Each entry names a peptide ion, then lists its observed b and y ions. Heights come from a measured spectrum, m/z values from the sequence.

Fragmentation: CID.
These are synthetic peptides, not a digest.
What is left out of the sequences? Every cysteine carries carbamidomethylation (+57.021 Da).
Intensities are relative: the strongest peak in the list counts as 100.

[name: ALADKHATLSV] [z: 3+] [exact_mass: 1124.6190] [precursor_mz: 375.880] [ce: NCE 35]
"m/z (Th)","relative abundance","annotation"
"118.086","3","y1"
"185.128","5","b2"
"205.118","2","y2"
"256.166","1","b3"
"314.177","1","y6++"
"318.202","1","y3"
"318.677","1","b6++"
"371.193","1","b4"
"378.224","1","y7++"
"404.719","1","b8++"
"419.250","1","y4"
"435.738","1","y8++"
"461.261","9","b9++"
"471.256","41","y9++"
"499.287","1","b5"
"504.777","100","b10++"
"527.798","2","y10++"
"627.346","1","y6"
"636.346","1","b6"
"707.383","1","b7"
"755.441","1","y7"
"808.431","1","b8"
"921.515","1","b9"

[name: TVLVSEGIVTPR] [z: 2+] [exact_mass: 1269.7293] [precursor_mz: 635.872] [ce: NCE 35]
"m/z (Th)","relative abundance","annotation"
"201.123","7","b2"
"272.172","31","y2"
"314.207","16","b3"
"321.700","1","y6++"
"373.219","100","y3"
"386.222","1","y7++"
"413.276","14","b4"
"429.738","1","y8++"
"472.288","35","y4"
"479.272","1","y9++"
"500.308","4","b5"
"535.814","30","y10++"
"585.348","10","y11++"
"585.372","10","y5"
"629.350","1","b6"
"642.393","24","y6"
"686.372","5","b7"
"771.436","14","y7"
"799.456","20","b8"
"858.468","53","y8"
"898.524","59","b9"
"957.536","19","y9"
"999.572","25","b10"
"1070.620","20","y10"
"1096.625","1","b11"
"1169.689","1","y11"

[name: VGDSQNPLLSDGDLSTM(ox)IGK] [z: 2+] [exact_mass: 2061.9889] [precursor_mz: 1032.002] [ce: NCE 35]
"m/z (Th)","relative abundance","annotation"
"317.218","2","y3"
"359.156","1","b4"
"464.254","4","y4"
"487.215","4","b5"
"565.301","10","y5"
"570.266","1","y11++"
"601.258","17","b6"
"652.333","20","y6"
"683.350","1","y13++"
"698.310","2","b7"
"731.877","3","y14++"
"765.417","14","y7"
"788.898","2","y15++"
"811.394","10","b8"
"852.927","2","y16++"
"880.444","7","y8"
"896.443","12","y17++"
"924.479","39","b9"
"937.466","31","y9"
"953.957","3","y18++"
"982.467","6","y19++"
"1011.511","8","b10"
"1052.493","20","y10"
"1126.537","17","b11"
"1139.525","100","y11"
"1183.559","2","b12"
"1252.609","31","y12"
"1298.586","12","b13"
"1365.693","6","y13"
"1411.670","10","b14"
"1462.746","70","y14"
"1498.702","4","b15"
"1576.789","14","y15"
"1599.750","2","b16"
"1704.847","1","y16"
"1746.785","1","b17"
"1791.879","1","y17"
"1859.869","6","b18"
"1916.891","1","b19"

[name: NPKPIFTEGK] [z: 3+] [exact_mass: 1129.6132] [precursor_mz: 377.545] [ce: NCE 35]
"m/z (Th)","relative abundance","annotation"
"147.113","2","y1"
"167.092","1","y3++"
"204.134","17","y2"
"212.103","2","b2"
"217.616","23","y4++"
"219.129","1","b4++"
"275.671","11","b5++"
"291.150","46","y5++"
"333.177","22","y3"
"349.205","65","b6++"
"396.219","5","y7++"
"399.729","11","b7++"
"434.225","100","y4"
"437.251","1","b4"
"460.266","11","y8++"
"464.250","10","b8++"
"492.761","3","b9++"
"508.792","46","y9++"
"550.335","32","b5"
"581.293","38","y5"
"694.377","1","y6"
"697.403","7","b6"
"791.430","3","y7"
"798.451","1","b7"

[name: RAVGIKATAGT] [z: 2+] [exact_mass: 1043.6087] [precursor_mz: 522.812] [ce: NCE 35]
"m/z (Th)","relative abundance","annotation"
"177.087","2","y2"
"228.146","3","b2"
"248.124","1","y3"
"249.163","1","b5++"
"313.211","2","b6++"
"327.214","11","b3"
"331.198","7","y7++"
"348.729","17","b7++"
"349.172","17","y4"
"359.708","1","y8++"
"384.235","8","b4"
"399.253","12","b8++"
"409.243","1","y9++"
"420.209","3","y5"
"434.772","14","b9++"
"463.283","13","b10++"
"497.319","100","b5"
"548.304","12","y6"
"625.414","40","b6"
"661.388","1","y7"
"696.452","39","b7"
"718.409","2","y8"
"797.499","10","b8"
"817.478","1","y9"
"868.536","4","b9"
"888.515","3","y10"
"925.558","1","b10"

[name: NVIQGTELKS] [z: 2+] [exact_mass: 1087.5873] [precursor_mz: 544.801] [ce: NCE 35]
"m/z (Th)","relative abundance","annotation"
"214.119","31","b2"
"234.145","9","y2"
"289.163","1","y5++"
"327.203","29","b3"
"347.229","5","y3"
"381.703","1","y7++"
"438.245","14","y8++"
"455.261","10","b4"
"476.271","4","y4"
"487.779","2","y9++"
"492.280","39","b9++"
"512.283","2","b5"
"577.319","3","y5"
"613.330","8","b6"
"634.341","29","y6"
"742.373","6","b7"
"762.399","40","y7"
"855.457","35","b8"
"875.483","100","y8"
"974.552","1","y9"
"983.552","2","b9"

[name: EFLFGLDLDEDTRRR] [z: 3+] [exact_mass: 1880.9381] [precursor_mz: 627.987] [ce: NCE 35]
"m/z (Th)","relative abundance","annotation"
"175.119","1","y1"
"244.164","1","y3++"
"277.118","5","b2"
"294.688","3","y4++"
"331.220","1","y2"
"352.202","2","y5++"
"390.202","4","b3"
"416.723","12","y6++"
"474.236","4","y7++"
"487.321","1","y3"
"530.778","20","y8++"
"537.271","2","b4"
"588.292","45","y9++"
"588.369","45","y4"
"594.292","1","b5"
"644.834","11","y10++"
"673.345","100","y11++"
"703.396","1","y5"
"707.376","1","b6"
"746.879","60","y12++"
"776.370","1","b13++"
"803.421","45","y13++"
"822.403","1","b7"
"832.438","1","y6"
"854.420","1","b14++"
"876.955","1","y14++"
"935.487","1","b8"
"1050.514","1","b9"
"1179.557","1","b10"
"1294.584","1","b11"
"1395.631","1","b12"

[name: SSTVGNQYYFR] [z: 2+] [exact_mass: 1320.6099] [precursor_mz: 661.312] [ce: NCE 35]
"m/z (Th)","relative abundance","annotation"
"276.119","2","b3"
"322.187","17","y2"
"375.187","6","b4"
"432.209","2","b5"
"445.711","1","y6++"
"474.222","1","y7++"
"485.251","24","y3"
"523.756","12","y8++"
"546.252","2","b6"
"574.280","38","y9++"
"617.796","2","y10++"
"648.314","26","y4"
"674.310","3","b7"
"776.373","14","y5"
"837.374","5","b8"
"890.416","22","y6"
"947.437","100","y7"
"1000.437","5","b9"
"1046.505","17","y8"
"1147.505","5","b10"
"1147.553","5","y9"